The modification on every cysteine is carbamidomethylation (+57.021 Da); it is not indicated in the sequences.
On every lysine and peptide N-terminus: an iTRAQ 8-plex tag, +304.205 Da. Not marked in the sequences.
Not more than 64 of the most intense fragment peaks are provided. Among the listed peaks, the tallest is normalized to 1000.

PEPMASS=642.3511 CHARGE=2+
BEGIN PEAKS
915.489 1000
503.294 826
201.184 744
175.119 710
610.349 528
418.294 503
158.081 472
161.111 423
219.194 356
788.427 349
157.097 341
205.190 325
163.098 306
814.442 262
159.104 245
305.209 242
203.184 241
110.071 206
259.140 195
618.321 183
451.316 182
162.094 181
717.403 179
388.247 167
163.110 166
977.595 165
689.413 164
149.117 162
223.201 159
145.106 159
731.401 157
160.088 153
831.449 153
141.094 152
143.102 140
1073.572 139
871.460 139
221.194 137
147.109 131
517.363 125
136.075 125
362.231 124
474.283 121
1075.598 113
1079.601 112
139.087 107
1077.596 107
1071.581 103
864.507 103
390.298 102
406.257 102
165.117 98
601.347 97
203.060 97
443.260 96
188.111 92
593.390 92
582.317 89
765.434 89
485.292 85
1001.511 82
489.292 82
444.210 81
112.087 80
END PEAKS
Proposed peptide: TM(+15.99)IDNLTR
Confidence in the match: 0.99
Elemental formula: C46[13C]7H94N15[15N]O18S
Matched intensity: 23%
Bond coverage: 5 of 7
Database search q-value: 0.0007
Protein's organism: Phaeodactylum tricornutum
Order not fixed by the main ion series: N5-T7
Ions assigned:
112.087	R-NH3 immonium
175.119	y1
259.140	y2-NH3
406.257	b1
503.294	y4
610.349	parent-CH4SO++
618.321	y5
731.401	y6
814.442	y7-CH4SO
831.449	b5-CH4SO

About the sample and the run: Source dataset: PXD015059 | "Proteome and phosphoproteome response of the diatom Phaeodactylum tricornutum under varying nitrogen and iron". Sampled organism(s): Phaeodactylum tricornutum. The sample: material: cells. Digestion enzyme: trypsin. The instrument was LTQ Orbitrap Velos.